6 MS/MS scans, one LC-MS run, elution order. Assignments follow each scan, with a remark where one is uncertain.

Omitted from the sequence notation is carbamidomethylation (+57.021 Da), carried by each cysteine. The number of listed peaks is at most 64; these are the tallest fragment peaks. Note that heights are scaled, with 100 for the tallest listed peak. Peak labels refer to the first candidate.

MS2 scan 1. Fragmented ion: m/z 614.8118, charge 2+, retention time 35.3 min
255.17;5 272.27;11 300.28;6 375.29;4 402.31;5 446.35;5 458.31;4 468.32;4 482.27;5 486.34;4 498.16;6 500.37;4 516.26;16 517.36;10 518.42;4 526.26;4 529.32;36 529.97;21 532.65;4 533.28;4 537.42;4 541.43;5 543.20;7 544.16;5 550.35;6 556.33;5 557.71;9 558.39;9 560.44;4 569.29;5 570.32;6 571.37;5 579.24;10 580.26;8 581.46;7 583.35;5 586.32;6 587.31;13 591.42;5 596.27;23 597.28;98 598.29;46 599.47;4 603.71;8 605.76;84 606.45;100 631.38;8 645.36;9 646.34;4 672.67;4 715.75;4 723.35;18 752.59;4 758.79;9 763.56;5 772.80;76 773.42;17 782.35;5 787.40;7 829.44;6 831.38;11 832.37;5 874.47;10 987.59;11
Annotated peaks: 375.29 = y3 | 446.35 = y4 | 645.36 = y6 | 831.38 = y7 | 529.32 = y9²⁺ | 557.71 = y10²⁺ | 583.35 = b5 | 782.35 = b7 | 605.76 = precursor-H2O²⁺ | 646.34 = y6+i | 832.37 = y7+i
Call: LGPEWQAAAER picked at isotope +1 (highly likely)

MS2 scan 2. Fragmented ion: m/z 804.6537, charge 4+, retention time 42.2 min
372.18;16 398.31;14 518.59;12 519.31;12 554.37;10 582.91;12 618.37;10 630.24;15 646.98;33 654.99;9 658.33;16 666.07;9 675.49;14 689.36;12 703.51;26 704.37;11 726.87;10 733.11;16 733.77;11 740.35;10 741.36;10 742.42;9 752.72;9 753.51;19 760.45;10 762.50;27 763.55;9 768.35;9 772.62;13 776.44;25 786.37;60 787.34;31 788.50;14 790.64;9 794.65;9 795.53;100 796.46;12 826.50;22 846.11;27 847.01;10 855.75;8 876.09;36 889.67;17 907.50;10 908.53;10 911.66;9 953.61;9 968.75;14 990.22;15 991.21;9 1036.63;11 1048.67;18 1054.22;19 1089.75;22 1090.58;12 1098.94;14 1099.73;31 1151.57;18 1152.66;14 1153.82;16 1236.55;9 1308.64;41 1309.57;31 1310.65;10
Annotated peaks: 1308.64 = y11 | 762.50 = y13²⁺ | 855.75 = y15²⁺ | 990.22 = y18²⁺ | 1054.22 = y20²⁺ | 1089.75 = y21²⁺ | 1153.82 = y22²⁺ | 658.33 = b5 | 795.53 = b6 | 398.31 = b6²⁺ | 1036.63 = b8 | 554.37 = b9²⁺ | 582.91 = b10²⁺ | 618.37 = b11²⁺ | 646.98 = b12²⁺ | 846.11 = b16²⁺ | 889.67 = b17²⁺ | 953.61 = b18²⁺ | 796.46 = b6+i | 1309.57 = y11+i
Call: REWSVHIQAGAGIVADSKPEAEYEETVNK picked at isotope +2 (almost certain)

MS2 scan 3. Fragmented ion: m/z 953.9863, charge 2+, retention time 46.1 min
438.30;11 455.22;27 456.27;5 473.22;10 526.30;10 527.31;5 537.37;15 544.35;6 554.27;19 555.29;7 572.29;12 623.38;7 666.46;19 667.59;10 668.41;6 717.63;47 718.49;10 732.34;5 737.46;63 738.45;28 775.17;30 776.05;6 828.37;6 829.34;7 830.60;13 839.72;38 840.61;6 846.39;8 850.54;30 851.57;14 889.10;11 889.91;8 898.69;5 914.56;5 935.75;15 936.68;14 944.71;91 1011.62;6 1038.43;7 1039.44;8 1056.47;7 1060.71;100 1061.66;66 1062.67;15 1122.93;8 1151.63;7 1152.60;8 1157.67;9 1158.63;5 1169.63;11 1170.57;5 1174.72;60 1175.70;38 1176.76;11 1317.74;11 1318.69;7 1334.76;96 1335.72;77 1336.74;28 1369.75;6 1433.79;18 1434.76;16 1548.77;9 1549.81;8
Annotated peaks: 438.30 = y3 | 537.37 = y4 | 666.46 = y5 | 737.46 = y6 | 850.54 = y7 | 1060.71 = y9 | 1174.72 = y10 | 1334.76 = y11 | 1433.79 = y12 | 717.63 = y12²⁺ | 1548.77 = y13 | 775.17 = y13²⁺ | 839.72 = y14²⁺ | 889.10 = y15²⁺ | 473.22 = b4 | 572.29 = b5 | 732.34 = b6 | 846.39 = b7 | 1056.47 = b9 | 1169.63 = b10 | 1369.75 = b12 | 1157.67 = y10-NH3 | 1317.74 = y11-NH3 | 830.60 = y14-H2O²⁺ | 455.22 = b4-H2O | 554.27 = b5-H2O | 828.37 = b7-H2O | 829.34 = b7-NH3 | 1038.43 = b9-H2O | 1039.44 = b9-NH3 | 1151.63 = b10-H2O | 1152.60 = b10-NH3 | 544.35 = a5 | 944.71 = precursor-H2O²⁺ | 456.27 = b4-H2O+i | 667.59 = y5+i | 738.45 = y6+i | 851.57 = y7+i | 1061.66 = y9+i | 1158.63 = y10-NH3+i | 1170.57 = b10+i | 1175.70 = y10+i | 1318.69 = y11-NH3+i | 1335.72 = y11+i | 1434.76 = y12+i | 1549.81 = y13+i
Call: EVEDVCNPIIAEVYKK picked at isotope +1 (almost certain)

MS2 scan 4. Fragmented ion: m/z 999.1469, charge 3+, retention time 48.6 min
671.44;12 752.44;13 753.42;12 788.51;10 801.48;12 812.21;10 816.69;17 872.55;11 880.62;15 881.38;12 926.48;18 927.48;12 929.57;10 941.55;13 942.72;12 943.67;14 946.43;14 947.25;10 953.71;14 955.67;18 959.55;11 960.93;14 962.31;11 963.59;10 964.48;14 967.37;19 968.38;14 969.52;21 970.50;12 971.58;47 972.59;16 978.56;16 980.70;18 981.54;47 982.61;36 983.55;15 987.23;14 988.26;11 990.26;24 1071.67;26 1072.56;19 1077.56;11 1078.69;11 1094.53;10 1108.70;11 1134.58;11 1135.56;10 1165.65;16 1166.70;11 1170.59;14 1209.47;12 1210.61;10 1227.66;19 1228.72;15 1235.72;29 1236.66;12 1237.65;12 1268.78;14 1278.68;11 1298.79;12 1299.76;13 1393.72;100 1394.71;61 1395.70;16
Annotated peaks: 926.48 = y8 | 1235.72 = y11 | 880.62 = b19²⁺ | 978.56 = b21²⁺ | 816.69 = y17²⁺ or b17²⁺ | 927.48 = y8+i | 1236.66 = y11+i
Call: DGVGHNIDFHAVTGPGGGAPVLYAEEGETK picked at isotope +1 (less likely)

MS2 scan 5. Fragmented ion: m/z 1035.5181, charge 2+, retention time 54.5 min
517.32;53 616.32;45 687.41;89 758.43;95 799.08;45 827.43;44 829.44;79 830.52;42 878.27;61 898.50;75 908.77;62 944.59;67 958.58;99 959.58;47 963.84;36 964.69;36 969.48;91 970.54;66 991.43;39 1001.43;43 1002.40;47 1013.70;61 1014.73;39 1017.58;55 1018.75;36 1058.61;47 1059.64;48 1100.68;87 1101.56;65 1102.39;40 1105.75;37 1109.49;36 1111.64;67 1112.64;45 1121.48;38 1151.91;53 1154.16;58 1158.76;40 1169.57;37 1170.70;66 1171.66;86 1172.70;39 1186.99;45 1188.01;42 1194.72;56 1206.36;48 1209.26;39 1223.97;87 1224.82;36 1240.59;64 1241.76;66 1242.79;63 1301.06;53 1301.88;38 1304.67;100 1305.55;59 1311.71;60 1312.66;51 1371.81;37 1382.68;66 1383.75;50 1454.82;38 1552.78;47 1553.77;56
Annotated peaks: 517.32 = y5 | 616.32 = y6 | 687.41 = y7 | 758.43 = y8 | 829.44 = y9 | 958.58 = y10 | 1100.68 = y12 | 1171.66 = y13 | 1371.81 = y15 | 827.43 = b10 | 898.50 = b11 | 969.48 = b12 | 1111.64 = b14 | 1240.59 = b15 | 1311.71 = b16 | 1382.68 = b17 | 1552.78 = b19 | 830.52 = y9+i | 959.58 = y10+i | 970.54 = b12+i | 1101.56 = y12+i | 1112.64 = b14+i | 1172.70 = y13+i | 1312.66 = b16+i | 1383.75 = b17+i | 1553.77 = b19+i
Call: AAAAEAAAAEAAAAEAAAVEAAAR picked at isotope +1 (highly likely)

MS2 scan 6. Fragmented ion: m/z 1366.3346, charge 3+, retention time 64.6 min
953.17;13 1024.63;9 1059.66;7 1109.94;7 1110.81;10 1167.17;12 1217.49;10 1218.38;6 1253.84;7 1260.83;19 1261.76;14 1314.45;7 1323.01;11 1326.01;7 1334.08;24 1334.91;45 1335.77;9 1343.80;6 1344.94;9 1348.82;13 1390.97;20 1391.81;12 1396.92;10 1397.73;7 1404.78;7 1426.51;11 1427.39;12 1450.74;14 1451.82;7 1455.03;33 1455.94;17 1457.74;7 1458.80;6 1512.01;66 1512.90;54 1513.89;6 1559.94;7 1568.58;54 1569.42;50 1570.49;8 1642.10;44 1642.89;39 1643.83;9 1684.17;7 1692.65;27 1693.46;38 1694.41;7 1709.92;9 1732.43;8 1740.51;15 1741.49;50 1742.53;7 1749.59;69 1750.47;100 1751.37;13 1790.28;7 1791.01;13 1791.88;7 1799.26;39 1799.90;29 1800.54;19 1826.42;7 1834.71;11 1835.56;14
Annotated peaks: 1457.74 = y11 | 953.17 = y15²⁺ | 1059.66 = y17²⁺ | 1109.94 = y18²⁺ | 1217.49 = y20²⁺ | 1260.83 = y21²⁺ | 1334.08 = y22²⁺ | 1390.97 = y23²⁺ | 1426.51 = y24²⁺ | 1455.03 = y25²⁺ | 1512.01 = y26²⁺ | 1568.58 = y27²⁺ | 1692.65 = y29²⁺ | 1749.59 = y30²⁺ | 1799.26 = y31²⁺ | 1834.71 = y32²⁺ | 1642.10 = y28²⁺ or b30-H2O²⁺ | 1791.01 = y14 or y31-NH3²⁺ | 1458.80 = y11+i
Call: IEDAAVNTFIN[+0.9840]GAIFSTLTNVNFADDRFLEFVTDCR (less likely); or IEDAAVNTFINGAIFSTLTNVNFADDRFLEFVTDCR picked at isotope +1 (less likely); or IEDAAVNTFINGAIFSTLTN[+0.9840]VNFADDRFLEFVTDCR (less likely); or IEDAAVNTFINGAIFSTLTNVN[+0.9840]FADDRFLEFVTDCR (less likely)

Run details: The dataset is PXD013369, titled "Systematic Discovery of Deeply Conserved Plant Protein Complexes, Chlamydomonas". The origin of the sample is Chlamydomonas reinhardtii. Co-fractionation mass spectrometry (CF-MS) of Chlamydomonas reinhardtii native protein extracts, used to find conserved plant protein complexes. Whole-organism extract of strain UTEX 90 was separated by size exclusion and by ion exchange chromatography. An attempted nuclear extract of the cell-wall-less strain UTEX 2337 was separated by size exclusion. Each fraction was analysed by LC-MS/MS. Conditions of this sample: run type: fraction series; material: whole cells; fraction: 50. The proteins underwent trypsin digestion. Frag. method: CID. MS2 resolution: low (0.5 m/z tolerance).